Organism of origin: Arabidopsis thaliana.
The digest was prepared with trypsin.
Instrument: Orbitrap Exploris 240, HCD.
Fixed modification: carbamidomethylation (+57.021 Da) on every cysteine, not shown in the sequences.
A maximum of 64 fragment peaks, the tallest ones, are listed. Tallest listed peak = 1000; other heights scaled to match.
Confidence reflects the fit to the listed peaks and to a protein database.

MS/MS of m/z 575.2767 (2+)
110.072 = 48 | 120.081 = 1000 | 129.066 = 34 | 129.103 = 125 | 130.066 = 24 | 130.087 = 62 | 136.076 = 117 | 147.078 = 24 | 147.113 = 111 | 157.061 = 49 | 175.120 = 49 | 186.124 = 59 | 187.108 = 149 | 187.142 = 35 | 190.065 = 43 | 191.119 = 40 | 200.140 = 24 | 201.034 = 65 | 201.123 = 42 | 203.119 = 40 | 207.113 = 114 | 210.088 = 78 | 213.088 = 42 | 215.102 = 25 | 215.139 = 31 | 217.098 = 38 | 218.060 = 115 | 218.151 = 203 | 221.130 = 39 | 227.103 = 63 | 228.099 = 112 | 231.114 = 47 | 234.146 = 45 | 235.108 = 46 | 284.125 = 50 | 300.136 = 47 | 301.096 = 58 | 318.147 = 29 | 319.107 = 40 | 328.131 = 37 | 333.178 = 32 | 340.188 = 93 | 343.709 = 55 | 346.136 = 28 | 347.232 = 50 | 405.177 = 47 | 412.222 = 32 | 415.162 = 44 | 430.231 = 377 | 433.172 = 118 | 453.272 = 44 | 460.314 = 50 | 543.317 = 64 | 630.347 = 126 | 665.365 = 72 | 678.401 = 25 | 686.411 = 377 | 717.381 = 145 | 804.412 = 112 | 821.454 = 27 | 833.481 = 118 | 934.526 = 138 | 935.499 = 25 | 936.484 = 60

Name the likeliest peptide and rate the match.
{"(pyro)-QSFSSSLPDAK": 0.99}

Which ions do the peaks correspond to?
F immonium at 120.08, y4 at 430.23, y2 at 218.15, y7 at 717.38, y6 at 630.35, y1-H2O at 129.10, b4 at 433.17, internal-SF-CO at 207.11, y8 at 804.41, y1 at 147.11, y5 at 543.32, y1-NH3 at 130.09, internal-PDA at 284.13, a4 at 405.18, internal-SF at 235.11, b4-H2O at 415.16, y2-NH3 at 201.12, internal-PD at 213.09, internal-SF-H2O at 217.10, b3-H2O at 328.13, y3 at 333.18, y4-H2O at 412.22, a3 at 318.15, y2-H2O at 200.14

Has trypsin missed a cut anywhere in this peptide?
Zero missed sites.